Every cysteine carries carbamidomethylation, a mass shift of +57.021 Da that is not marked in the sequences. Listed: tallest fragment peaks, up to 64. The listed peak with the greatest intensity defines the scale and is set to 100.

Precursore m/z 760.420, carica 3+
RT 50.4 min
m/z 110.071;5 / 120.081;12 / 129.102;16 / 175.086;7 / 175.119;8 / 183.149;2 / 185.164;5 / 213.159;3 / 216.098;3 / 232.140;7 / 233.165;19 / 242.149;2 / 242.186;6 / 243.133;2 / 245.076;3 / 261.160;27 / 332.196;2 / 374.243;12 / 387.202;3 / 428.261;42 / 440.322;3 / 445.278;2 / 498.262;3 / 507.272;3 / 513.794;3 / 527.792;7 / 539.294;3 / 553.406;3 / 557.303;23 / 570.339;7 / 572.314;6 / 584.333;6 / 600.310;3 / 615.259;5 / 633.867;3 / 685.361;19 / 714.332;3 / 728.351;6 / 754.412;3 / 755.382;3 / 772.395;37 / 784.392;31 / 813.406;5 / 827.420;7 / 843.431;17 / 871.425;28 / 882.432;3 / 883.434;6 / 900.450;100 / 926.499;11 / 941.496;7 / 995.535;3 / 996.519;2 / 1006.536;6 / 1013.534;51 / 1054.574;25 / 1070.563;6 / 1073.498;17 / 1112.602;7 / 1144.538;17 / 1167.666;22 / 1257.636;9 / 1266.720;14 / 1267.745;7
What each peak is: 175.119 -> y(1) | 232.140 -> y(2) | 428.261 -> y(4) | 557.303 -> y(5) | 685.361 -> y(6) | 772.395 -> y(7) | 843.431 -> y(8) | 900.450 -> y(9) | 1013.534 -> y(10) | 507.272 -> y(10)^2 | 1112.602 -> y(11) | 242.186 -> b(2) | 440.322 -> b(4) | 553.406 -> b(5) | 1054.574 -> b(9) | 527.792 -> b(9)^2 | 1167.666 -> b(10) | 584.333 -> b(10)^2 | 1266.720 -> b(11) | 633.867 -> b(11)^2 | 926.499 -> b(17)^2 | 539.294 -> y(5)-H2O | 498.262 -> y(10)-H2O^2 | 754.412 -> p-H2O^3 | 185.164 -> int VI-CO | 213.159 -> int VI | 216.098 -> int SQ | 242.149 -> int QL | 243.133 -> int IE | 245.076 -> int ED
Top candidate: IKVVIEDEQLVLGASQEPVGR, high
Elemental formula: C100H171N27O33
Calculated monoisotopic mass: 2278.2533 Da
Intensity explained: 60%
Backbone bonds with an ion: 14 of 20
Protein's organism: Homo sapiens
Stretches of unproven order: I1-K2, E6-Q9, P18-V19

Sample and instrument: Species of origin: Homo sapiens. Fragment ions were generated by HCD.